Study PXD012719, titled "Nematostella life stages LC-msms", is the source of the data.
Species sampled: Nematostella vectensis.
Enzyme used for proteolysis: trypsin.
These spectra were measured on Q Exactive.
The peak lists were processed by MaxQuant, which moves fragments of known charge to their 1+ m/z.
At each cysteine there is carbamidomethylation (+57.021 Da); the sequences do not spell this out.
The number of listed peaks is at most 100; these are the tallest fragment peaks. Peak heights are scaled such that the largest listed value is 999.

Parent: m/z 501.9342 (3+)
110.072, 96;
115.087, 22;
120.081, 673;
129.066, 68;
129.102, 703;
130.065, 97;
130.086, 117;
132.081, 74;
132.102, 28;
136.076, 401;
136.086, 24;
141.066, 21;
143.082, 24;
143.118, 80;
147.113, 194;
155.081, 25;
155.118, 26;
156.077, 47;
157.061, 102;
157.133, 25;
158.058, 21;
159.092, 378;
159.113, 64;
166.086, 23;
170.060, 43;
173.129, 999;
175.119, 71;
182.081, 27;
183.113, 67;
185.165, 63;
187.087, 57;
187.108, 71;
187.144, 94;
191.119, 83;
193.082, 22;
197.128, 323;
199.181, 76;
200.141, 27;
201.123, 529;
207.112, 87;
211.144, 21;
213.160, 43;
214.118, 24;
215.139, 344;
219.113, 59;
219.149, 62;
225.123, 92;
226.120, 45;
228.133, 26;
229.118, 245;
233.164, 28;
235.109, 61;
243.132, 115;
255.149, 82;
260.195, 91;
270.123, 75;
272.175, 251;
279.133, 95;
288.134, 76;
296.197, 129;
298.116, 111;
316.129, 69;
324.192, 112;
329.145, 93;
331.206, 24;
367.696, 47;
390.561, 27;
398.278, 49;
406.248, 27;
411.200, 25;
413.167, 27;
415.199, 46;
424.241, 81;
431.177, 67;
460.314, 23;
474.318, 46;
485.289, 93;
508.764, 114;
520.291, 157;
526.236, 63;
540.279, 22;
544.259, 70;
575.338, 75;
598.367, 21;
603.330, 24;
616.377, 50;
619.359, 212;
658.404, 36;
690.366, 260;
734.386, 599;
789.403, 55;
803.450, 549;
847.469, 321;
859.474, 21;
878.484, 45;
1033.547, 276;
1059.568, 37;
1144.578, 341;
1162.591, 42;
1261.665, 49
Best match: ELVEWIDVNMKK (99%)
Elemental formula: C68H110N16O20S; Mass error: +0.3 ppm; Share of listed intensity explained: 36%; Bonds covered: 9 of 11; Protein: Reticulocalbin-3 (NEMVEDRAFT_v1g138173, A7SYP9); Location: 47-58; Species: Nematostella vectensis; Stretches of unproven order: E1-L2, M10-K11
Annotated peaks:
147.113,y1
406.248,y3
520.291,y4
619.359,y5
734.386,y6
367.696,y6^2
847.469,y7
424.241,y7^2
1033.547,y8
1162.591,y9
1261.665,y10
243.132,b2
129.102,y1-18
130.086,y1-17
508.764,y8-17^2
1144.578,y9-18
225.123,b2-18
324.192,b3-18
215.139,a2
329.145,internal-DVN
415.199,internal-VEW
159.092,immonium W